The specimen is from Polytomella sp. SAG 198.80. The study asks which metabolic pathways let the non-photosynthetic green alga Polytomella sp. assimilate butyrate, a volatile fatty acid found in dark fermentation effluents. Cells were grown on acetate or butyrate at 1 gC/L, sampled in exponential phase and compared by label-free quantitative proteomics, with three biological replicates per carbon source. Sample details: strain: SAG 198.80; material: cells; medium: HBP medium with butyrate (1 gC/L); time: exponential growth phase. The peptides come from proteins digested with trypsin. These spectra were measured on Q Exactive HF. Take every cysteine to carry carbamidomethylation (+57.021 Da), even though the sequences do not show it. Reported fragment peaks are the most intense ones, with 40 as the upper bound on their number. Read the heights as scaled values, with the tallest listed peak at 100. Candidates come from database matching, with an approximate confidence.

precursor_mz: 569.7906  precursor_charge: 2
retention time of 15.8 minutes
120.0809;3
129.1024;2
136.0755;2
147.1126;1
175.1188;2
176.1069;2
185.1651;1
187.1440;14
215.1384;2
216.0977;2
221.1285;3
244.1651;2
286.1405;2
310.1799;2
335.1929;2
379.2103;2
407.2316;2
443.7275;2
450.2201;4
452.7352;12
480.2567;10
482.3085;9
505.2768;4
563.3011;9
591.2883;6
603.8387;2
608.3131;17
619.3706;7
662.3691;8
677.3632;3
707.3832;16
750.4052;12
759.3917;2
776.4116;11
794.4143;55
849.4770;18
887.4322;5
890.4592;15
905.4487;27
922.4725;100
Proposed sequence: FTNNVLDSTK
Certainty: 0.90
PTMs: none
Calculated mass: 1137.5666 Da
Mass error: +0.0 ppm
Intensity explained: 15%
Cleavages seen: 7 of 9
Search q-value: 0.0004
Observed mass: 1137.567 Da
Marked peaks: 147.1126: y1, 335.1929: y3, 450.2201: y4, 563.3011: y5, 662.3691: y6, 776.4116: y7, 890.4592: y8, 129.1024: y1-H2O, 759.3917: y7-NH3, 221.1285: a2, 120.0809: immonium F